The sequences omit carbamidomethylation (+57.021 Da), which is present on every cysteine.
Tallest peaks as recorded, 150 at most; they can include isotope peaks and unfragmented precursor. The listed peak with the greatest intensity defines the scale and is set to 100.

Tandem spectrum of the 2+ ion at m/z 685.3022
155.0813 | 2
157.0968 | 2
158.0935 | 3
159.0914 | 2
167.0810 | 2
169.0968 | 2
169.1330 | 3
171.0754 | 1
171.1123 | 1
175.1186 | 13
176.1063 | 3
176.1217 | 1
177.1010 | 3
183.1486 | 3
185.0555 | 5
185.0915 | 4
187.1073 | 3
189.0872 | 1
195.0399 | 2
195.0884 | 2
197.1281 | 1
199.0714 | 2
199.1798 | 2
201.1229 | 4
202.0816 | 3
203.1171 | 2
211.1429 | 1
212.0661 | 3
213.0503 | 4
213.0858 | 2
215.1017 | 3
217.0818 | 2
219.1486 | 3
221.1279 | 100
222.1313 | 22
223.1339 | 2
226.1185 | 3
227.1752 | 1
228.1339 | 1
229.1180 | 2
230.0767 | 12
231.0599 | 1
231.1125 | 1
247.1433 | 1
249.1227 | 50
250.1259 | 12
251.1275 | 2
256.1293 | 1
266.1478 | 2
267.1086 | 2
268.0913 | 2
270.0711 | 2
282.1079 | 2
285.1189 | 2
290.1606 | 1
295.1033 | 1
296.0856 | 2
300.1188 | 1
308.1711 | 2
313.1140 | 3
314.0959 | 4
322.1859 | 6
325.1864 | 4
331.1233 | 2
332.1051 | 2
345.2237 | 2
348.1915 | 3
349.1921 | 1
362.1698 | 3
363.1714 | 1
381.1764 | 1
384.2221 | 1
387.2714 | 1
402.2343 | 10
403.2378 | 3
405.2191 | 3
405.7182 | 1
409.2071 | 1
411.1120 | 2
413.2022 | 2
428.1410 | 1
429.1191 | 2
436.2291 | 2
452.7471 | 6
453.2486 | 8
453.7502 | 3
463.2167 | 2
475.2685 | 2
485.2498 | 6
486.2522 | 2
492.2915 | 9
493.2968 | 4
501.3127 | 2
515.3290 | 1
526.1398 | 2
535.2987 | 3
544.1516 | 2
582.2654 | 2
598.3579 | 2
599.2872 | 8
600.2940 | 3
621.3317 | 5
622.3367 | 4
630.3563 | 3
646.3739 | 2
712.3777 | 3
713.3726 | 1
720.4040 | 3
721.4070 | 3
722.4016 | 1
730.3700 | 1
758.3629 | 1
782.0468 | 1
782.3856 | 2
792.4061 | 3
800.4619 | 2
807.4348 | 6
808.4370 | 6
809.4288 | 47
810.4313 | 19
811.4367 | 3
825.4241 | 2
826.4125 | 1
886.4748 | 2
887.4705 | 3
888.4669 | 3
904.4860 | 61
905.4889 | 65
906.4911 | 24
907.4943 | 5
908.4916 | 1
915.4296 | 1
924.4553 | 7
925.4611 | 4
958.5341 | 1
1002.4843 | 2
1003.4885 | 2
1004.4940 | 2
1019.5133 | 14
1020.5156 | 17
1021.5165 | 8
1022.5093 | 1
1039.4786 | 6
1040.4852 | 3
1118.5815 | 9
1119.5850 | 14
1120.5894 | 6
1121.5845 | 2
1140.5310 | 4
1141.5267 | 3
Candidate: DNTDDPLNYFR
P(correct): 0.99
Molecular formula: C59H84N16O22
Monoisotopic mass: 1368.5946 Da
Precursor error: -3.5 ppm
Explained intensity: 22%
Protein: Taurine--pyruvate aminotransferase (tpa, Q5LVM7)
Residues: 317-327
Protein's organism: Ruegeria pomeroyi
Order taken from the database: D1-N2
Annotated peaks:
* 158.0935 = y1-NH3
* 175.1186 = y1
* 176.1217 = y1+i
* 202.0816 = a2
* 212.0661 = b2-H2O
* 213.0503 = b2-NH3
* 230.0767 = b2
* 313.1140 = b3-H2O
* 314.0959 = b3-NH3
* 322.1859 = y2
* 325.1864 = int. PLN
* 331.1233 = b3
* 405.2191 = y6(2+)
* 405.7182 = y6(2+)+i
* 428.1410 = b4-H2O
* 429.1191 = b4-NH3
* 485.2498 = y3
* 486.2522 = y3+i
* 544.1516 = b5-NH3
* 582.2654 = y4-NH3
* 599.2872 = y4
* 600.2940 = y4+i
* 712.3777 = y5
* 792.4061 = y6-NH3
* 809.4288 = y6
* 810.4313 = y6+i
* 811.4367 = y6+2i
* 924.4553 = y7
* 925.4611 = y7+i
* 1039.4786 = y8
* 1040.4852 = y8+i
* 1140.5310 = y9
* 1141.5267 = y9+i
Another precursor seems to contribute: TFVDPSVEFGLR, 2+, precursor 683.85. Ions: b2 249.1227, y3 345.2237, b3 348.1915, b4 463.2167, y4 492.2915, y5 621.3317, y6 720.4040, y7 807.4348, y8 904.4860, y9 1019.5133, y10 1118.5815

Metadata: The study's record names Alteromonas macleodii and Ruegeria pomeroyi DSS-3. Recorded for this sample: strain: DSS-3; material: cells; medium: acetate. The sample was digested using trypsin. The mass spectrometer used for acquisition was Orbitrap Fusion.